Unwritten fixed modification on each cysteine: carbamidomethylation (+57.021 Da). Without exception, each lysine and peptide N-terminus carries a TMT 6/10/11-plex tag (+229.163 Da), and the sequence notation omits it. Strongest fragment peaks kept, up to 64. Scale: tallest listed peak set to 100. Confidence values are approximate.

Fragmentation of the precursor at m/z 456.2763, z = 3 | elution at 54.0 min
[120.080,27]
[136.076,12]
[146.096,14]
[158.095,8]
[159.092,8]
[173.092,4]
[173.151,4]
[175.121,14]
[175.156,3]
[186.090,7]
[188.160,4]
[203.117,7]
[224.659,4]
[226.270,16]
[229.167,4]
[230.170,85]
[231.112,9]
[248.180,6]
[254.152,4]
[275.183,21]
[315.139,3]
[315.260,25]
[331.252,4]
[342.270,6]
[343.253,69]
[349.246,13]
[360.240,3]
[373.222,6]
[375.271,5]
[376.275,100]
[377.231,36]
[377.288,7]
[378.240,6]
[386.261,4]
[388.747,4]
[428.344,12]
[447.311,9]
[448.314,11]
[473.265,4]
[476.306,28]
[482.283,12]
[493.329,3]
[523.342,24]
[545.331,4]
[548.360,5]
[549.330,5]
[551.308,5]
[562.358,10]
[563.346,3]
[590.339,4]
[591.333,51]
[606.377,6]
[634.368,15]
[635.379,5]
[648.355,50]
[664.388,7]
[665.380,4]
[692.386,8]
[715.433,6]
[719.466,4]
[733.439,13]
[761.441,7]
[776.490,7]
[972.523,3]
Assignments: y1 +K 376.275, y2 +F 523.342, y3 +T(-18.01) 606.377, y4 +L 719.466, y4^2+ 360.240, y5 +G 776.490, y5^2+ 388.747, b1 +F 377.231, b2 +V 476.306, b3 +D 591.333, b4 +G 648.355, b5 +L 761.441, a1 349.246, a2 448.314, a3 563.346, a5 733.439, int(T(-18.01)F-CO) 203.117, int(T(-18.01)F) 231.112, int(GLT(-18.01)) 254.152, Imm-F 120.080, intact tag 230.170
What it could be:
  FVDGLT(-18.01)FK	0.90
Molecular formula: C61[13C]8H105N11[15N]2O15
Theoretical neutral mass: 1365.8062 Da
Share of listed intensity explained: 56%
Protein match: Helicase MOV-10 (MOV10, Q9HCE1)
Residues whose order the peaks leave open: none

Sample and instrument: Biological source: Homo sapiens. The proteins underwent trypsin digestion. Recorded with HCD fragmentation (instrument: Orbitrap Fusion).